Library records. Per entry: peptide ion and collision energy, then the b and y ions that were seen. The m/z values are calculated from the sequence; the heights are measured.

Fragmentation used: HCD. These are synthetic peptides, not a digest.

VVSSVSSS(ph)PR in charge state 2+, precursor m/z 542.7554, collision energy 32
175.119:5 y1
199.144:55 b2
272.172:56 y2
286.176:8 b3
356.655:2 y6++
373.208:5 b4
439.170:2 y3
443.687:2 y8++
472.277:1 b5
526.202:6 y4
613.234:39 y5
712.303:13 y6
799.335:17 y7
886.367:100 y8
985.435:7 y9

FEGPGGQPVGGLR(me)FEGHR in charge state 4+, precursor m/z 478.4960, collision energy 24
175.119:2 y1
277.118:4 b2
334.140:2 b3
348.190:1 y9+++
369.199:1 y3
413.563:50 y11+++
488.214:5 b5
493.270:4 y8++
521.781:63 y9++
526.615:3 y15+++
545.235:7 b6
545.622:8 y16+++
571.315:15 y10++
619.841:100 y11++
673.294:13 b7
712.381:1 y13++
740.892:2 y14++

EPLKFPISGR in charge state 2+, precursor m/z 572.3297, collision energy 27
175.119:3 y1
227.103:2 b2
319.172:3 y3
340.187:1 b3
402.740:9 y7++
432.257:3 y4
459.282:8 y8++
468.282:3 b4
507.808:28 y9++
529.309:100 y5
615.350:7 b5
676.378:70 y6
804.473:17 y7
917.557:8 y8

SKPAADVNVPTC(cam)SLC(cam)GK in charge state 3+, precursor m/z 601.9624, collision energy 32
147.113:4 y1
157.097:1 b3++
204.134:7 y2
216.134:17 b2
285.648:2 b6++
313.187:2 b3
335.182:3 b7++
362.659:1 y6++
364.165:23 y3
384.224:1 b4
392.203:7 b8++
413.183:1 y7++
441.738:2 b9++
455.261:3 b5
461.710:73 y8++
477.249:8 y4
564.281:15 y5
568.265:25 y10++
570.288:20 b6
664.319:2 b13++
669.357:17 b7
724.312:27 y6
746.350:7 y14++
783.400:57 b8
825.359:27 y7
882.468:14 b9
922.412:100 y8
1021.481:3 y9
1135.523:2 y10

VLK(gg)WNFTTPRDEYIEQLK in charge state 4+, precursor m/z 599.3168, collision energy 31
147.113:11 y1
213.160:14 b2
260.197:9 y2
378.214:2 b5++
388.255:4 y3
451.748:4 b6++
455.298:8 b3
502.272:2 b7++
517.298:13 y4
630.382:6 y5
641.377:4 b4
645.838:51 y10++
696.362:62 y11++
728.036:21 y16+++
746.886:100 y12++
755.420:11 b5
765.730:6 y17+++
793.445:4 y6
801.407:2 b12++
820.420:29 y13++
877.441:19 y14++
902.488:4 b6
970.481:16 y15++

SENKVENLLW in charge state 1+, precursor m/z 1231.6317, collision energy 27
217.082:4 b2
331.125:9 b3
459.220:20 b4
558.288:53 b5
687.331:31 b6
801.374:32 b7
901.514:8 y7
914.458:73 b8
1015.557:10 y8
1027.542:100 b9

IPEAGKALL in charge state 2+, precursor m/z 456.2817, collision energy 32
132.102:8 y1
211.144:5 b2
245.186:5 y2
298.674:3 b6++
334.192:20 b7++
340.187:2 b3
390.734:5 b8++
399.740:100 y8++
411.224:1 b4
444.318:3 y4
501.340:7 y5
572.377:27 y6
596.340:3 b6
667.377:14 b7
701.419:20 y7
780.461:1 b8
798.472:13 y8

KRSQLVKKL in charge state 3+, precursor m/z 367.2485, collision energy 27
132.102:70 y1
260.197:78 y2
388.292:73 y3
420.774:41 b7++
484.822:51 b8++
486.322:81 y8++
487.360:65 y4
613.378:46 b5
712.446:100 b6
840.541:65 b7

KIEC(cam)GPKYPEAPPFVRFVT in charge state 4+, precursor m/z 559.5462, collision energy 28
120.066:9 y1
242.186:1 b2
371.229:2 b3
433.250:8 y7++
457.564:1 b12+++
481.777:62 y8++
488.750:6 b8++
522.303:3 y4
531.260:3 b4
537.276:3 b9++
588.281:3 b5
601.797:22 b10++
621.372:10 y5
623.994:2 b16+++
637.316:100 b11++
673.017:5 b17+++
685.842:4 b12++
706.040:5 b18+++
768.440:14 y6
807.903:1 b14++
813.429:2 b7
865.493:46 y7
962.546:4 y8
976.492:3 b8

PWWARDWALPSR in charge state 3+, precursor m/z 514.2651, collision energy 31
175.119:6 y1
180.106:2 y3++
284.139:15 b2
359.204:15 y3
406.696:3 b6++
472.288:5 y4
499.735:2 b7++
500.770:1 y8++
535.254:3 b8++
536.288:13 y9++
543.325:4 y5
629.328:100 y10++
722.368:73 y11++
844.431:2 y7
1069.500:2 b8

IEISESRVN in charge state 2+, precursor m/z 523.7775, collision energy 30
133.061:4 y1
243.134:100 b2
346.172:2 y6++
356.218:6 b3
388.230:2 y3
402.714:5 y7++
443.250:2 b4
475.262:19 y4
604.305:16 y5
691.337:76 y6
804.421:90 y7
815.426:2 b7
914.494:2 b8
933.464:19 y8

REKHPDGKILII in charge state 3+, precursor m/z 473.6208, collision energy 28
132.102:50 y1
245.186:33 y2
276.156:7 b4++
286.151:4 b2
382.196:7 b6++
414.246:11 b3
434.779:32 y8++
474.754:21 b8++
531.296:45 b9++
551.305:52 b4
587.838:100 b10++
644.380:31 b11++
763.385:3 b6
868.550:5 y8

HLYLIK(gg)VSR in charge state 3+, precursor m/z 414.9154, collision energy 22
175.119:9 y1
251.150:14 b2
262.151:38 y2
302.182:43 y4++
320.694:2 b5++
358.724:17 y5++
361.219:100 y3
414.214:22 b3
441.763:22 b6++
491.298:3 b7++
496.798:3 y7++
527.298:82 b4
603.357:70 y4
640.382:58 b5
716.441:8 y5
882.520:3 b6